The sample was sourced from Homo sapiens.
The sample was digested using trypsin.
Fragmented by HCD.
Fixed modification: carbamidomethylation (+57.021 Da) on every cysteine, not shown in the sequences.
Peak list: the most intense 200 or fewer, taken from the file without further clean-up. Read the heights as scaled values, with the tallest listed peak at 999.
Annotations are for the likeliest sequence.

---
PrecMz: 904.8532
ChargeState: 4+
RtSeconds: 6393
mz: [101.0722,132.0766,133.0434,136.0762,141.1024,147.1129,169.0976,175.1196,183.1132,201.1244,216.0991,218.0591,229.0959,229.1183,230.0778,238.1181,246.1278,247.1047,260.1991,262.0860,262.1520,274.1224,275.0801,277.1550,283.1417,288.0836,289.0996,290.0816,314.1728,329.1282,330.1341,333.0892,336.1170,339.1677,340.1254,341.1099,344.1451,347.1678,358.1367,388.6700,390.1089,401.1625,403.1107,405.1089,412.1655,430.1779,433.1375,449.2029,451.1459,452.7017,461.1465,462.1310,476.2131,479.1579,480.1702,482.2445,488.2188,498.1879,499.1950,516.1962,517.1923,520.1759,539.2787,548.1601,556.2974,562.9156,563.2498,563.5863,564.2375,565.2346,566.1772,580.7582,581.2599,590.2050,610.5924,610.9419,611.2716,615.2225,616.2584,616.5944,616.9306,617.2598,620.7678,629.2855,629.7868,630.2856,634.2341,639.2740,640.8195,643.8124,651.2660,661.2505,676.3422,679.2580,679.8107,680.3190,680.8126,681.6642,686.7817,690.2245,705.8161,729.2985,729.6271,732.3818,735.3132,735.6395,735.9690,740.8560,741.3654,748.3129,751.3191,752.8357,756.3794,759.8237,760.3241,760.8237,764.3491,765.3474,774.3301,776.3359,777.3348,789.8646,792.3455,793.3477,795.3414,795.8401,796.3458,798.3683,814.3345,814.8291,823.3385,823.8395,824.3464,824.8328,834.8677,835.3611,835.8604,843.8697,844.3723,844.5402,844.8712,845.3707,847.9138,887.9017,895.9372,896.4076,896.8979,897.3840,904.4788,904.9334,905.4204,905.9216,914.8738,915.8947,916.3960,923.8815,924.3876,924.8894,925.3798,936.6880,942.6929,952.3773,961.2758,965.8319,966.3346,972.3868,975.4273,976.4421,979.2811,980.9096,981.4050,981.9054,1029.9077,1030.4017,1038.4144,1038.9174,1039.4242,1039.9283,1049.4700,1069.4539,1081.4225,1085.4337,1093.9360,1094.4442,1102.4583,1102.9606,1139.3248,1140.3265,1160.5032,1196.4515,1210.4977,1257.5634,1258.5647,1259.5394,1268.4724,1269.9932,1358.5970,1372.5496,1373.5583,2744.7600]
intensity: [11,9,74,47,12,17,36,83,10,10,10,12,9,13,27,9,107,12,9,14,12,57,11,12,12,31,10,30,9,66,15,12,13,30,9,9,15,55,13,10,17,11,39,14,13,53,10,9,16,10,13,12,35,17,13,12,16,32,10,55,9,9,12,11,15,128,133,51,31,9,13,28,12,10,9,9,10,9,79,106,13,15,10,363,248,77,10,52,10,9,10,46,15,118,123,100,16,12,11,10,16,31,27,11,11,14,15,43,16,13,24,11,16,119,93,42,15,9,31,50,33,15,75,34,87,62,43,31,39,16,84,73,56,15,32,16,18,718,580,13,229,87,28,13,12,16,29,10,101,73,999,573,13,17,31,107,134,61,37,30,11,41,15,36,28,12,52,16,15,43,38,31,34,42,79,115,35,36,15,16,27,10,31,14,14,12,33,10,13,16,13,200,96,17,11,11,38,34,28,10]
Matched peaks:
101.0722: immonium Q
133.0434: immonium C(cam)
136.0762: immonium Y
141.1024: PA-CO internal
169.0976: PA internal
175.1196: y1+
201.1244: a2+
218.0591: GC internal
229.1183: b2+
230.0778: N[Deamidated]N internal
246.1278: LC-CO internal
262.0860: CT internal
274.1224: LC internal
275.0801: NC internal
277.1550: YL internal
283.1417: PGQ internal
288.0836: DDG internal
289.0996: CQ internal
290.0816: CE internal
329.1282: CPA internal
330.1341: CPA internal M+1
333.0892: DGC internal
336.1170: GDY internal
344.1451: b3+
347.1678: y3+
358.1367: QN[Deamidated]N internal
388.6700: y6++
390.1089: N[Deamidated]NC internal
401.1625: b4+
403.1107: DDGD internal
405.1089: CED internal
430.1779: PACT internal
449.2029: GDYL internal
451.1459: DGDY internal
452.7017: y7++
461.1465: DGCQ internal
462.1310: CEDG internal
476.2131: y4+
488.2188: y8++
498.1879: b5-H2O+
499.1950: b5-H2O+ M+1
516.1962: b5+
562.9156: y15+++
563.2498: y15+++ M+1
563.5863: y15+++ M+2
580.7582: y10++
581.2599: y10++ M+1
616.2584: y16+++
616.5944: y16+++ M+1
616.9306: y16+++ M+2
617.2598: y16+++ M+3
620.7678: y11-NH3++
629.2855: y11++
629.7868: y11++ M+1
630.2856: y11++ M+2
639.2740: y5+
651.2660: a6+
661.2505: b6-H2O+
679.2580: b6+
679.8107: y12++
735.3132: y19+++
751.3191: y13-NH3++
759.8237: y13++
760.3241: y13++ M+1
760.8237: y13++ M+2
764.3491: a7+
765.3474: a7+ M+1
774.3301: b7-H2O+
776.3359: y6+
777.3348: y6+ M+1
792.3455: b7+
793.3477: b7+ M+1
795.3414: y14++
795.8401: y14++ M+1
796.3458: y14++ M+2
834.8677: y15-H2O++
843.8697: y15++
844.3723: y15++ M+1
844.8712: y15++ M+2
845.3707: y15++ M+3
914.8738: y16-H2O++
923.8815: y16++
924.3876: y16++ M+1
924.8894: y16++ M+2
952.3773: b8+
972.3868: y17-NH3++
975.4273: y8+
980.9096: y17++
981.4050: y17++ M+1
981.9054: y17++ M+2
1029.9077: y18-NH3++
1030.4017: y18-NH3++ M+1
1038.4144: y18++
1038.9174: y18++ M+1
1039.4242: y18++ M+2
1039.9283: y18++ M+3
1081.4225: b9+
1093.9360: y19-NH3++
1094.4442: y19-NH3++ M+1
1102.4583: y19++
1102.9606: y19++ M+1
1160.5032: y10+
1196.4515: b10+
1257.5634: y11+
1258.5647: y11+ M+1
1268.4724: y22++
1358.5970: y12+
Candidate peptides:
- LDDGDYLCEDGCQN[Deamidated]NCPACTPGQAQHYEGDR (prob. 0.85)
- LDDGDYLCEDGCQNN[Deamidated]CPACTPGQAQHYEGDR (prob. 0.05)
- LDDGDYLCEDGCQ[Deamidated]NNCPACTPGQAQHYEGDR (prob. 0.05)
Chemical formula: C143H210N44O59S4; Theoretical neutral mass: 3615.3668 Da; Error: +4.7 ppm; Explained intensity: 65%; Protein match: IgGFc-binding protein (FCGBP, Q9Y6R7); Position in protein: 642-672; Residues whose order the peaks leave open: L1-D2, G11-C12, G22-Q23, G29-D30